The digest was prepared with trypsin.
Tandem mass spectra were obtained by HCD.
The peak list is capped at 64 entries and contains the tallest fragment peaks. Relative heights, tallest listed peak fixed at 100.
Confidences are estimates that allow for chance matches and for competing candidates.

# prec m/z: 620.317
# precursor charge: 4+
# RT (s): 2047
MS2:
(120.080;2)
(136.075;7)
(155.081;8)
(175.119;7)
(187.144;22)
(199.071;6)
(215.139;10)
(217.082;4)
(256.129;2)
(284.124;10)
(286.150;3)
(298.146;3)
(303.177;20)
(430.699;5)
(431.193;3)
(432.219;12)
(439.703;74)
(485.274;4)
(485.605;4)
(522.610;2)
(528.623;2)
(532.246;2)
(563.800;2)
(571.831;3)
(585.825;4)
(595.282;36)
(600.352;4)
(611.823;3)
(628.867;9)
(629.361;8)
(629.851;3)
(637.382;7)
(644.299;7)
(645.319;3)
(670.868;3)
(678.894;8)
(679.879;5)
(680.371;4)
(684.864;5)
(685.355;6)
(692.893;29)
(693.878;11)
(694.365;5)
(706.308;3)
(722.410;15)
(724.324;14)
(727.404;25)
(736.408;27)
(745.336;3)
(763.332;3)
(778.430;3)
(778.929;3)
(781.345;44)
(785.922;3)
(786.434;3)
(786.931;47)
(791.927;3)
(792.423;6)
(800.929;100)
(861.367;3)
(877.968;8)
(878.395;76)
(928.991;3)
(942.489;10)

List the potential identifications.
1) TLIFRVRQGQGQSEPGEYEQR, 99%

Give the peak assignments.
175.12	y1
303.18	y2
432.22	y3
595.28	y4
298.15	y4++
724.32	y5
781.35	y6
878.40	y7
439.70	y7++
215.14	b2
600.35	b10++
628.87	b11++
692.89	b12++
736.41	b13++
800.93	b14++
877.97	b16++
942.49	b17++
286.15	y2-NH3
706.31	y5-H2O
763.33	y6-H2O
861.37	y7-NH3
430.70	y7-H2O++
431.19	y7-NH3++
727.40	b13-H2O++
791.93	b14-H2O++
792.42	b14-NH3++
187.14	a2
155.08	internal PG
199.07	internal SE-H2O
217.08	internal SE
284.12	internal EPG
120.08	F immonium
136.08	Y immonium

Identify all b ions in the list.
b2, b10, b11, b12, b13, b14, b16 and b17.

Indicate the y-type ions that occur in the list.
y1, y2, y3, y4, y5, y6 and y7.

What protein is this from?
Cell surface glycoprotein MUC18 (MCAM, P43121), residues 71 to 91.

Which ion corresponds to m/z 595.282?
Peak at m/z 595.282, assigned y4: the last 4 residues (YEQR), charge 1+.